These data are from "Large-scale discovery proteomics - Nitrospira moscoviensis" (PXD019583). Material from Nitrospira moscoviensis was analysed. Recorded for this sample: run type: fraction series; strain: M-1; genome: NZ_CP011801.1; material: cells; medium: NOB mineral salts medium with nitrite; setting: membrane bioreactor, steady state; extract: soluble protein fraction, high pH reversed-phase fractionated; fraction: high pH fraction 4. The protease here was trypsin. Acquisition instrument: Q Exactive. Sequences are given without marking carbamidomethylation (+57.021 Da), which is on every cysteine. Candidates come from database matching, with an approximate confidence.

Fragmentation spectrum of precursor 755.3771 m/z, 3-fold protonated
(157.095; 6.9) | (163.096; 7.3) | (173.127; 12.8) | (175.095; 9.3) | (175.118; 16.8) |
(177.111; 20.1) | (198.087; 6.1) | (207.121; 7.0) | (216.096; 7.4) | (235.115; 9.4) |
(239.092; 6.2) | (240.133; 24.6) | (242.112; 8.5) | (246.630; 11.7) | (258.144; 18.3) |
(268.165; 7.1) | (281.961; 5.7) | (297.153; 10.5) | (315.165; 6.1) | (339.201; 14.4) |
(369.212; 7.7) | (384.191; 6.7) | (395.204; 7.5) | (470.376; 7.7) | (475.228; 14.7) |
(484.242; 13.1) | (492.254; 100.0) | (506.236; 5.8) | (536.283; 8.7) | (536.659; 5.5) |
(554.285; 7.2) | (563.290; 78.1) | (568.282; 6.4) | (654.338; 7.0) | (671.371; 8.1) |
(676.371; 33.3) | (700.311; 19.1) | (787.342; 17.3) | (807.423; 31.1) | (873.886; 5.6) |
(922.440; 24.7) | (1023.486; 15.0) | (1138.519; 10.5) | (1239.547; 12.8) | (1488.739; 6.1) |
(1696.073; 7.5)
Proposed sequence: GVTVNTVSPGLTDTDMLAPGYR (confidence 99%)
Modified residues: none | Matched intensity: 73%
Interpreted peaks:
157.095: b2
175.118: y1
198.087: internal-NT-H2O
216.096: internal-NT
240.133: b3-H2O
242.112: internal-SPG
246.630: y4(2+)
258.144: b3
268.165: internal-PGL
297.153: internal-TVN-H2O
315.165: internal-TVN
339.201: b4-H2O
369.212: internal-PGLT
395.204: y3
475.228: y4-NH3
492.254: y4
554.285: b6-H2O
563.290: y5
654.338: b7-NH3
671.371: b7
676.371: y6
807.423: y7
922.440: y8
1023.486: y9
1138.519: y10
1239.547: y11